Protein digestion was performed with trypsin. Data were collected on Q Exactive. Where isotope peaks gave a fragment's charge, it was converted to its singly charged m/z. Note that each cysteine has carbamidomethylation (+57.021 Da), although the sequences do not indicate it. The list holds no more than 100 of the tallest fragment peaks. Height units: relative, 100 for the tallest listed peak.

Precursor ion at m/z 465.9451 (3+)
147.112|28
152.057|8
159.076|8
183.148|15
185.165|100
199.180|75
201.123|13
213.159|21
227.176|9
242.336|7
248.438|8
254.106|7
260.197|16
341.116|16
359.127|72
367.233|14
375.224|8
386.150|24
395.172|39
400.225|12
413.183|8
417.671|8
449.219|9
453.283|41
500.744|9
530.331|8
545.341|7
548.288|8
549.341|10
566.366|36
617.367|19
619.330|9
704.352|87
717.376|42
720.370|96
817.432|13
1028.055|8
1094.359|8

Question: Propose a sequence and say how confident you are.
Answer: NKPILLNDLDLK
How sure: secure, 99%

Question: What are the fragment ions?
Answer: 147.11 y1, 260.20 y2, 375.22 y3, 453.28 b4, 549.34 b5-NH3, 566.37 b5, 717.38 y6

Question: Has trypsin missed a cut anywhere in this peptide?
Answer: Zero.

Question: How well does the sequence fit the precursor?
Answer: The error is +0.1 ppm relative to the theoretical m/z of 465.9450.

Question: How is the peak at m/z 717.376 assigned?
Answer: That's y6 at m/z 717.376, in other words the last 6 residues (NDLDLK), charge 1+.